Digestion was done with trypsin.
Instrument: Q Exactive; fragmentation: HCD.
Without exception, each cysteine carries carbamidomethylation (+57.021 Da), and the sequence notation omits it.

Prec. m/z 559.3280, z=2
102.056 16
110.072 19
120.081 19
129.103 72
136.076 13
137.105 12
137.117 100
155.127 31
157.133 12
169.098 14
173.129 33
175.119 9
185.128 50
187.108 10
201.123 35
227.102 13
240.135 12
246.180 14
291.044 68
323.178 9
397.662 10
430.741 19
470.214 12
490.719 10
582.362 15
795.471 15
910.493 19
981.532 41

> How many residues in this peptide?
Its length is 10 residues.

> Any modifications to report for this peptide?
Reportable modification: yes; a heavy SILAC label on K1 and a heavy SILAC label on R10.

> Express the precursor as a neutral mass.
First m/z − 1.00728, then × 2: 1116.641 Da.

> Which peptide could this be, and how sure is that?
K[+8.0142]ADNVVNIAR[+10.0083] (very high)

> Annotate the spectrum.
y1	185.128
y9	981.532
y8	910.493
y5	582.362
y7	795.471
b3	323.178

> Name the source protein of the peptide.
Nuclear pore complex protein Nup205 (NUP205, Q92621, Homo sapiens), residues 892 to 901.

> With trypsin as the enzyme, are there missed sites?
There are none.

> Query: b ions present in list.
b3.

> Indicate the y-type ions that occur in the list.
y1, y5, y7, y8 and y9.